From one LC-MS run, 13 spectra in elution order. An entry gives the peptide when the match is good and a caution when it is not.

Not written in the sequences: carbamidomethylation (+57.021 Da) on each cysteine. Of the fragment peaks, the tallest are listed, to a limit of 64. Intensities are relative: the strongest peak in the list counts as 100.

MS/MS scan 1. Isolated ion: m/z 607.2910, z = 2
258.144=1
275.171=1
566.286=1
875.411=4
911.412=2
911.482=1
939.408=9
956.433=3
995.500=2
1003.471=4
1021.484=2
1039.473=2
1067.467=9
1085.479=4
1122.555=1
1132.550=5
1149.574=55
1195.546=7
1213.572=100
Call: KENCHLEQR
Match probability: 0.90
Theoretical neutral mass: 1212.5670 Da
Peak annotations:
- b(2), 258.14
- b(7), 911.41
- y(7)-NH3, 939.41
- y(7), 956.43
- b(8), 1039.47
- y(8)-H2O, 1067.47
- y(8), 1085.48
- precursor, 1213.57

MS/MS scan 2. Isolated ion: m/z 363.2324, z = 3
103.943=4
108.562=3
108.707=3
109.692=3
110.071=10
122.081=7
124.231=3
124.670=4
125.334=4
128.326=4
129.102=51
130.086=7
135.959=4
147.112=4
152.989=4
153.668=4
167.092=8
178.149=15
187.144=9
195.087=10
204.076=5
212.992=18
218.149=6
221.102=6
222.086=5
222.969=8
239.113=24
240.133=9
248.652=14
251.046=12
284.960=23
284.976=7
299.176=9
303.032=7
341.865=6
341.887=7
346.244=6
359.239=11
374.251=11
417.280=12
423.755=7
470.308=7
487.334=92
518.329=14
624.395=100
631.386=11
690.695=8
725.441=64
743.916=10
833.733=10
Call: KLAEKTAKAK
Match probability: 0.90
Theoretical neutral mass: 1086.6761 Da; Organism: Homo sapiens
Peak annotations:
- y(1)-H2O, 129.10
- y(1)-NH3, 130.09
- y(1), 147.11
- y(2), 218.15
- y(3), 346.24
- y(4), 417.28
- y(8)++, 423.76
- y(5), 518.33

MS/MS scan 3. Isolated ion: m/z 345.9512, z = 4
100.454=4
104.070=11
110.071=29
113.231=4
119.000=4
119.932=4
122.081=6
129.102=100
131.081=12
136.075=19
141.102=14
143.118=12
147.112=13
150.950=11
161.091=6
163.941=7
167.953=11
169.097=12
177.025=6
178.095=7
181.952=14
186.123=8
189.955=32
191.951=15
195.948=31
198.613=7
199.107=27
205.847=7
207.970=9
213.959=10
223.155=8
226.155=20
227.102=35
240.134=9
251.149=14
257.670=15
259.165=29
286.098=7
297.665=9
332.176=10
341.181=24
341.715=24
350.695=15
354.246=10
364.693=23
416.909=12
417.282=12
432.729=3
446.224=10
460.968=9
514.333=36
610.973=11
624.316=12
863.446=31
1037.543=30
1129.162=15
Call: no reliable match

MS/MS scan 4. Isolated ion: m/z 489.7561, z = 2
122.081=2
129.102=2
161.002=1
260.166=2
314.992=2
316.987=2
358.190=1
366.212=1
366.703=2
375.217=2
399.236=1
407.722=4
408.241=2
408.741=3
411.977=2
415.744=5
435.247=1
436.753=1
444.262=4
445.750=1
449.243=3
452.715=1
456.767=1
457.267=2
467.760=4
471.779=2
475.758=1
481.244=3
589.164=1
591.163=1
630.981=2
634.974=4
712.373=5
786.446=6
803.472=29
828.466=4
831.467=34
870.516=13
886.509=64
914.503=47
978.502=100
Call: unassigned

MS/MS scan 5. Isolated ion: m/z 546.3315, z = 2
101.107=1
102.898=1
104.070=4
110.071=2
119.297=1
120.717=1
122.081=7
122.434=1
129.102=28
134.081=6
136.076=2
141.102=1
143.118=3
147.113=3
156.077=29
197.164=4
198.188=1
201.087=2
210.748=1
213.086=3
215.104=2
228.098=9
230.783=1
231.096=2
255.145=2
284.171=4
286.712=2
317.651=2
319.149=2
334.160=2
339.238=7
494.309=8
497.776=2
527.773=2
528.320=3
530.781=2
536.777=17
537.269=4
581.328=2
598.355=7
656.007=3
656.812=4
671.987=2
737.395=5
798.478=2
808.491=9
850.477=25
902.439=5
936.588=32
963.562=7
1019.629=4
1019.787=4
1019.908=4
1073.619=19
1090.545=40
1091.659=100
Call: KILNEPLKH
Match probability: 0.99
Theoretical neutral mass: 1090.6499 Da; Organism: Homo sapiens
Peak annotations:
- a(1), 101.11
- imm(H), 110.07
- y(1), 156.08
- y(2), 284.17
- internal-PLK, 339.24
- y(4), 494.31
- b(5)-NH3, 581.33
- b(5), 598.36
- y(6), 737.40
- b(7), 808.49
- y(7), 850.48
- b(8), 936.59
- y(8), 963.56
- precursor, 1091.66

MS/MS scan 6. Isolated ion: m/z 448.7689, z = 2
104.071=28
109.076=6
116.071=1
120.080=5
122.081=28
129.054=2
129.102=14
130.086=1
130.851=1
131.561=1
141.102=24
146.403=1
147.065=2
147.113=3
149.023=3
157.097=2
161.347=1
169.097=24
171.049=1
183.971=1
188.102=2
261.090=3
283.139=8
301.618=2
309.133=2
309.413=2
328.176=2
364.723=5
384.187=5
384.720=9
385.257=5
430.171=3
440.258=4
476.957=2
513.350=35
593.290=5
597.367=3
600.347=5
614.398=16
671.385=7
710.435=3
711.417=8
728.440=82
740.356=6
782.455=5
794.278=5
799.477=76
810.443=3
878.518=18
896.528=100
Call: PANTPLRK
Match probability: 0.95
Theoretical neutral mass: 895.5240 Da; Organism: Homo sapiens
Peak annotations:
- y(1)-H2O, 129.10
- y(1)-NH3, 130.09
- a(2), 141.10
- y(1), 147.11
- b(2), 169.10
- b(3), 283.14
- y(6)++, 364.72
- b(4), 384.19
- precursor-NH3++, 440.26
- y(4), 513.35
- y(5)-NH3, 597.37
- y(5), 614.40
- y(6)-H2O, 710.44
- y(6)-NH3, 711.42
- y(6), 728.44
- y(7)-NH3, 782.46
- y(7), 799.48
- precursor, 896.53

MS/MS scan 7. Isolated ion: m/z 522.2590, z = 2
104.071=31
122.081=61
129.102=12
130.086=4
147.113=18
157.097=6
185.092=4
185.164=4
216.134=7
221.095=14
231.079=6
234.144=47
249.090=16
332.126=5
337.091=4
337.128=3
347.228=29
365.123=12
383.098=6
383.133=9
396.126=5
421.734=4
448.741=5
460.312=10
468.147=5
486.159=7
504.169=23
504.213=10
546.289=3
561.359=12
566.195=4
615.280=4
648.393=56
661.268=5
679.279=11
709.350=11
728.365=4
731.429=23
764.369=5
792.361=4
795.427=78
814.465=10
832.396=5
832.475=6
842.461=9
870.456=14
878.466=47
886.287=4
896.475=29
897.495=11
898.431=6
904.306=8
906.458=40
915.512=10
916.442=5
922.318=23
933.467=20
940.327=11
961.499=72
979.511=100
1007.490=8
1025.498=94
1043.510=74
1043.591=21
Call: no confident match

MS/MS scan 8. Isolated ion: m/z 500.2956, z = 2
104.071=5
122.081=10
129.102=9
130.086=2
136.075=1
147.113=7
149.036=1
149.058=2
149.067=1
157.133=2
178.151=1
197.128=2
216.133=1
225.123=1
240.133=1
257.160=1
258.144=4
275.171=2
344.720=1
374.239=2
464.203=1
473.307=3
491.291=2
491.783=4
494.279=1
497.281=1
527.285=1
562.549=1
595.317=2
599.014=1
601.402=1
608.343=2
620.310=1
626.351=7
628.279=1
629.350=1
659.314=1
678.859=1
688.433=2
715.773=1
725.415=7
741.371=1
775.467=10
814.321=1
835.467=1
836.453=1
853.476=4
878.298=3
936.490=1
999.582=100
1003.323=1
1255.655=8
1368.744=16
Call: [Gln->pyro-Glu]-QLSSKVVQK
Match probability: 0.99
Theoretical neutral mass: 998.5760 Da; Organism: Homo sapiens
Peak annotations:
- y(1)-H2O, 129.10
- y(1)-NH3, 130.09
- y(1), 147.11
- a(2), 197.13
- b(2), 225.12
- y(2)-H2O, 257.16
- y(2)-NH3, 258.14
- y(2), 275.17
- y(6)++, 344.72
- y(3), 374.24
- y(4), 473.31
- precursor-H2O++, 491.29
- precursor-NH3++, 491.78
- b(5), 527.29
- y(5), 601.40
- b(6)-H2O, 608.34
- b(6), 626.35
- y(6), 688.43
- b(7), 725.42
- y(7), 775.47
- b(8)-H2O, 835.47
- b(8)-NH3, 836.45
- b(8), 853.48
- precursor, 999.58

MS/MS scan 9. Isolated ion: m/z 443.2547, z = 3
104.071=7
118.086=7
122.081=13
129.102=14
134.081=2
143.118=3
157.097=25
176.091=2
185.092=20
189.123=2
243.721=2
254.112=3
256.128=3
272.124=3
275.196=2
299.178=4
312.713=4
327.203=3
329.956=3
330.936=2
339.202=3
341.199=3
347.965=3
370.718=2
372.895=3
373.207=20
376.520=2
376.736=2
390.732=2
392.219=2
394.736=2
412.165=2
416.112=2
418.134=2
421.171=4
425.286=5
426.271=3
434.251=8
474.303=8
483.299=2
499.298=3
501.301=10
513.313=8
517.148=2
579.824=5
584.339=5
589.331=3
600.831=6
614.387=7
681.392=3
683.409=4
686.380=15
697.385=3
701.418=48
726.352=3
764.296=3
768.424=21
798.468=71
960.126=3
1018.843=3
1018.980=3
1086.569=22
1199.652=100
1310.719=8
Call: no peptide assigned

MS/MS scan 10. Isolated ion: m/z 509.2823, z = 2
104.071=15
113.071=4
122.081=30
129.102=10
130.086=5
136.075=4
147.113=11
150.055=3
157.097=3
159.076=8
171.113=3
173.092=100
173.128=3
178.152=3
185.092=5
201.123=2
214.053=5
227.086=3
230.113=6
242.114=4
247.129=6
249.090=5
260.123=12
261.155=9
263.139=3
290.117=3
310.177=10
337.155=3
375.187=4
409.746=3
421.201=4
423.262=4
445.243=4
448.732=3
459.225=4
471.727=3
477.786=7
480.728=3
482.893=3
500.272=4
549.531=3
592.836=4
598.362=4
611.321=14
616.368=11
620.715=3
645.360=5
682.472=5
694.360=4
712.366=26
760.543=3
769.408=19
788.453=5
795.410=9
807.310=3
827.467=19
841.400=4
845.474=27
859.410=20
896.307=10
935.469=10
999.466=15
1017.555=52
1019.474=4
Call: no reliable match

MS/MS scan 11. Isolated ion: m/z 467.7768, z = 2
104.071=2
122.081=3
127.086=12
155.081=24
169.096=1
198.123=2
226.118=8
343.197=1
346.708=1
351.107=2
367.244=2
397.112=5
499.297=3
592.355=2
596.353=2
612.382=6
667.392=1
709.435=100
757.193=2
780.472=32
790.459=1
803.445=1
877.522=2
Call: GPAPALVPRG
Match probability: 0.45
Lower-ranked matches: GPAPGRLGPL, 0.40
Peak annotations for the first candidate:
- a(2), 127.09
- b(2), 155.08
- internal-PA, 169.10
- a(3), 198.12
- b(3), 226.12
- y(7)-NH3++, 346.71
- y(6), 612.38
- y(7), 709.44
- y(8), 780.47
- y(9), 877.52

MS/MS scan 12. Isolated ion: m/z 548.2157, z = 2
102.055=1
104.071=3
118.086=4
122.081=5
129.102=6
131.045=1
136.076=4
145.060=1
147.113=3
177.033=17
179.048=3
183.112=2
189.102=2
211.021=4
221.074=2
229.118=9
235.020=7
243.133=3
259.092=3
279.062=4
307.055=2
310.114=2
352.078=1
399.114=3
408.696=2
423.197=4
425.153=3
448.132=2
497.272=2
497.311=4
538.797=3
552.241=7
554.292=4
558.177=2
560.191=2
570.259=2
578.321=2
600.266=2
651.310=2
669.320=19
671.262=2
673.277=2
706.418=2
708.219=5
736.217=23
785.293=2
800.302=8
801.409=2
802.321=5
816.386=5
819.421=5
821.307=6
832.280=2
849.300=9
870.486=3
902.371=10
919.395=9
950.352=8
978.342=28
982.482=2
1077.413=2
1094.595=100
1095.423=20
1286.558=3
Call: unidentified

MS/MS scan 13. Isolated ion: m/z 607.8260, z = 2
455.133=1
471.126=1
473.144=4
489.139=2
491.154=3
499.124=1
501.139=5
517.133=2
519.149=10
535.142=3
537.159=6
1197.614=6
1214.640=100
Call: unknown

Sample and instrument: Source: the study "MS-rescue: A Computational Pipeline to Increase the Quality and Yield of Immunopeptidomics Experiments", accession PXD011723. Origin (species): Homo sapiens. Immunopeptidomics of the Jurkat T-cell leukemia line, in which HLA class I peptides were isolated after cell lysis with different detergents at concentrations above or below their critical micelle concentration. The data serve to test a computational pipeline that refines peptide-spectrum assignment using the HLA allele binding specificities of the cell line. Conditions of this sample: strain: Jurkat; material: cells; health: T-cell acute lymphoblastic leukemia; treatment: lysis with sodium deoxycholate; dose: 0.25% (w/v); extract: HLA class I immunoprecipitation (W6/32); fraction: pooled odd fractions. Protease digestion: not performed. Instrument for these spectra: Orbitrap Fusion Lumos.